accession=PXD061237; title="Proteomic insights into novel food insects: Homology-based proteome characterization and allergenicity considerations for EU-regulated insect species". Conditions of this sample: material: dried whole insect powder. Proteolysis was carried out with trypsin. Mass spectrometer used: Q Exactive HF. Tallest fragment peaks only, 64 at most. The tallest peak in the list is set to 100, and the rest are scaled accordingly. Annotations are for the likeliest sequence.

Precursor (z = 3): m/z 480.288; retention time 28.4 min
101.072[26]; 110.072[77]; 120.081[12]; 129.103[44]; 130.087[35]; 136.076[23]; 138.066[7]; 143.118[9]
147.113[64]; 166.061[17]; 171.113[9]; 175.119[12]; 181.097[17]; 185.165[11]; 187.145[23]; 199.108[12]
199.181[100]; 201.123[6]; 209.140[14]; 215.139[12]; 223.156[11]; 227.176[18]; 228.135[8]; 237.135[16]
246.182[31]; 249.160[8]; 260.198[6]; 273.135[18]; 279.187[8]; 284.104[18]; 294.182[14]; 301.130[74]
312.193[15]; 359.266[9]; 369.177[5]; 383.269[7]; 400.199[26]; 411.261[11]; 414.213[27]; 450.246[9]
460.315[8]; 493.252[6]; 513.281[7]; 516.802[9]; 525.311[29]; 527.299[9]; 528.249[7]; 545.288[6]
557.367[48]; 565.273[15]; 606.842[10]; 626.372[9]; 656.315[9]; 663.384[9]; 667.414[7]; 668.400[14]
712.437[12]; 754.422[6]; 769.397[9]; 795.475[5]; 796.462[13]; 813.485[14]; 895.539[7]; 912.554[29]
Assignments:
- 147.113: y(1) +K
- 246.182: y(2) +V
- 359.266: y(3) +L
- 460.315: y(4) +T
- 557.367: y(5) +P
- 279.187: y(5)++
- 813.485: y(7) +QQ
- 912.554: y(8) +V
- 525.311: y(9)++ +H
- 606.842: y(10)++ +Y
- 663.384: y(11)++ +L
- 227.176: b(2) +LL
- 527.299: b(4) +YH
- 626.372: b(5) +V
- 754.422: b(6) +Q
- 129.103: y(1)-H2O
- 130.087: y(1)-NH3
- 667.414: y(6)-H2O
- 668.400: y(6)-NH3
- 795.475: y(7)-H2O
- 796.462: y(7)-NH3
- 516.802: y(9)-NH3++
- 199.181: a(2)
- 171.113: internal PT-CO
- 181.097: internal PT-H2O
- 187.145: internal TL-CO
- 199.108: internal PT
- 209.140: internal HV-CO
- 215.139: internal TL
- 228.135: internal VQ
- 237.135: internal HV
- 273.135: internal YH-CO
- 294.182: internal PTL-H2O
- 301.130: internal YH
- 312.193: internal PTL
- 400.199: internal YHV
- 411.261: internal PTLV
- 414.213: internal LYH
- 493.252: internal HVQQ
- 513.281: internal LYHV
- 101.072: imm Q
- 110.072: imm H
- 136.076: imm Y
Interpretation: LLYHVQQPTLVK (prob. 99%)
Calculated mass: 1437.8344 Da | Intensity explained: 83% | Backbone bonds with an ion: 11 of 11 | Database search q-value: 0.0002